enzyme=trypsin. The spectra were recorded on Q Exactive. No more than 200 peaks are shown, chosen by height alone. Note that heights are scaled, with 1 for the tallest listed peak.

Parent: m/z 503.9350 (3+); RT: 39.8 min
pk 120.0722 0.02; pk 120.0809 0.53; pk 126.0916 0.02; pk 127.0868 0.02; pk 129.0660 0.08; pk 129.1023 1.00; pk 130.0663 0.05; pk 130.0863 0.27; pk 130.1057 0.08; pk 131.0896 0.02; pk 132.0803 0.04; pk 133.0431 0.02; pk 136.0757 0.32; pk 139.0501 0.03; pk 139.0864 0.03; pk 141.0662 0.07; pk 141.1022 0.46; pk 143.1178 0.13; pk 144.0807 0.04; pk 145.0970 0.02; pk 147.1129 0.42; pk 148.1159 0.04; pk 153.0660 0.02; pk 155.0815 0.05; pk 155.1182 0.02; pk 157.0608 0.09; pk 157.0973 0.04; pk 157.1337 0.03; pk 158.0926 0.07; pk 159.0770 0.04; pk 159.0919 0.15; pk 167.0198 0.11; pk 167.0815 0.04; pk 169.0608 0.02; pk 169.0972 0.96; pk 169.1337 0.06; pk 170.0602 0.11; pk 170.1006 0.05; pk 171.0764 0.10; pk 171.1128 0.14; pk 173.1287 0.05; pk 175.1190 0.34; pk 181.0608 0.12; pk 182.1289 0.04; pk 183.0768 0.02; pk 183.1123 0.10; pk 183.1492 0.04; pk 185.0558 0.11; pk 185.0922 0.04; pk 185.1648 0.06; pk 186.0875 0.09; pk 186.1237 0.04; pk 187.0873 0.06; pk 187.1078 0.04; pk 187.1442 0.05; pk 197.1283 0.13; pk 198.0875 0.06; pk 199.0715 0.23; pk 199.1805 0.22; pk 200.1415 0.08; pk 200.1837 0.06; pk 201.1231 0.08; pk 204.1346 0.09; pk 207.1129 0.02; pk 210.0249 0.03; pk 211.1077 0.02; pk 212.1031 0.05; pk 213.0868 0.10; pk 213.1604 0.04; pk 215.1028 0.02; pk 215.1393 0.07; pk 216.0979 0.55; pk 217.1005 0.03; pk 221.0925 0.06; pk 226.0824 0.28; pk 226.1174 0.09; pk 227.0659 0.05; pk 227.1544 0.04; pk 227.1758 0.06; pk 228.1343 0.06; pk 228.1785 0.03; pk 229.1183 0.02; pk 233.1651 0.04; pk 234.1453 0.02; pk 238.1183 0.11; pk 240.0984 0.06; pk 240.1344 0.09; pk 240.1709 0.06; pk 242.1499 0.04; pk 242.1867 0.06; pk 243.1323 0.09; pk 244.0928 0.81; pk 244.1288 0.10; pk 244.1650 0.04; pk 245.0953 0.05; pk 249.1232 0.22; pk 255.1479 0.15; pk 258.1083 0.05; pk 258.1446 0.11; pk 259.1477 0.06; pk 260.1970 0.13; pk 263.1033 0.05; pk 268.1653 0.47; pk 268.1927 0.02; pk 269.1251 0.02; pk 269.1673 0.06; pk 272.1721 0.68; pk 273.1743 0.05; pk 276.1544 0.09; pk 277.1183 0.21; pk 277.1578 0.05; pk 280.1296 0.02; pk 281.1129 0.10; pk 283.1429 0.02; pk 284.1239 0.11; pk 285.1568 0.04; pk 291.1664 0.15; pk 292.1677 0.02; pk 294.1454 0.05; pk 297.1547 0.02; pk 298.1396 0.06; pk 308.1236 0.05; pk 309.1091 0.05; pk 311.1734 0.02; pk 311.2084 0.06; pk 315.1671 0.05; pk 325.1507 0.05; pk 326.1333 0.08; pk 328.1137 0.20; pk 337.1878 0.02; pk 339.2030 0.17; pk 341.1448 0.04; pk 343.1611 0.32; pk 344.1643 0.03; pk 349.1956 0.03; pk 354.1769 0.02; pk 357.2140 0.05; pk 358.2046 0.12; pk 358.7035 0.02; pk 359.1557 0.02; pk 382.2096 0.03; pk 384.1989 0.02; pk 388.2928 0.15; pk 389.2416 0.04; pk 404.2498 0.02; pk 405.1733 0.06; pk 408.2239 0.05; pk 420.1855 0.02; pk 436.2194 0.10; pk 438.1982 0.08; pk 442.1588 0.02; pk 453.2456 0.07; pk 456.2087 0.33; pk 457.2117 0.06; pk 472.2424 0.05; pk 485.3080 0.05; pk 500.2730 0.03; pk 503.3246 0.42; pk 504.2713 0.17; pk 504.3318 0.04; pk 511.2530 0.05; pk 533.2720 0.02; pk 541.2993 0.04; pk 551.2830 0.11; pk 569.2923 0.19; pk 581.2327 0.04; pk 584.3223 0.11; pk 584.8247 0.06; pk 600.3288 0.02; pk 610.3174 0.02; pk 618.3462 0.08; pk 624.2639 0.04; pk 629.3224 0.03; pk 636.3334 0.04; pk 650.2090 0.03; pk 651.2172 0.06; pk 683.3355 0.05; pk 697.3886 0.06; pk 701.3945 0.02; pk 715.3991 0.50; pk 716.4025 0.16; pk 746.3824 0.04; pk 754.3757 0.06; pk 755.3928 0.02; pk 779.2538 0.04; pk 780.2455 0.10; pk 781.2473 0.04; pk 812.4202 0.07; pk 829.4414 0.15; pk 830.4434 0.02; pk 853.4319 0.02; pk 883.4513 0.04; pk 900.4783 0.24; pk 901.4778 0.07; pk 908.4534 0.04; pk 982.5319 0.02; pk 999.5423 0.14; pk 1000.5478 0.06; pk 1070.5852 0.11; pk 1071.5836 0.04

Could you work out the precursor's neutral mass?
It comes to 1508.783 Da, via (m/z − 1.00728) × 3.

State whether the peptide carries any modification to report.
No, none.

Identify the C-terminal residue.
Lysine (K).

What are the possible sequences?
NEVPAVANPDDKLK
Confidence: very high

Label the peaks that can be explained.
147.1129 -> y1, 260.1970 -> y2, 388.2928 -> y3, 618.3462 -> y5, 715.3991 -> y6, 358.2046 -> y6^2+, 829.4414 -> y7, 900.4783 -> y8, 999.5423 -> y9, 500.2730 -> y9^2+, 1070.5852 -> y10, 584.3223 -> y11^2+, 244.0928 -> b2, 343.1611 -> b3, 511.2530 -> b5, 610.3174 -> b6, 129.1023 -> y1-18, 130.0863 -> y1-17, 242.1867 -> y2-18, 485.3080 -> y4-18, 697.3886 -> y6-18, 349.1956 -> y6-18^2+, 812.4202 -> y7-17, 883.4513 -> y8-17, 226.0824 -> b2-18, 227.0659 -> b2-17, 325.1507 -> b3-18, 326.1333 -> b3-17, 216.0979 -> a2, 315.1671 -> a3, 242.1499 -> internal AVA, 268.1653 -> internal VPA, 283.1429 -> internal ANP, 285.1568 -> internal VAN, 328.1137 -> internal PDD, 339.2030 -> internal PAVA, 357.2140 -> internal DKL, 359.1557 -> internal DDK, 382.2096 -> internal VANP, 442.1588 -> internal NPDD, 453.2456 -> internal PAVAN, 456.2087 -> internal PDDK, 472.2424 -> internal DDKL, 569.2923 -> internal PDDKL, 130.1057 -> y1-18 iso1, 131.0896 -> y1-17 iso1, 148.1159 -> y1 iso1, 217.1005 -> a2 iso1, 245.0953 -> b2 iso1, 269.1673 -> internal VPA iso1, 344.1643 -> b3 iso1, 358.7035 -> y6^2+ iso1, 457.2117 -> internal PDDK iso1, 584.8247 -> y11^2+ iso1, 716.4025 -> y6 iso1, 830.4434 -> y7 iso1, 901.4778 -> y8 iso1, 1000.5478 -> y9 iso1, 1071.5836 -> y10 iso1

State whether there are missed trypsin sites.
1 found, after K12.

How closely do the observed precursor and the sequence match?
Computed m/z 503.9351, giving -0.2 ppm error.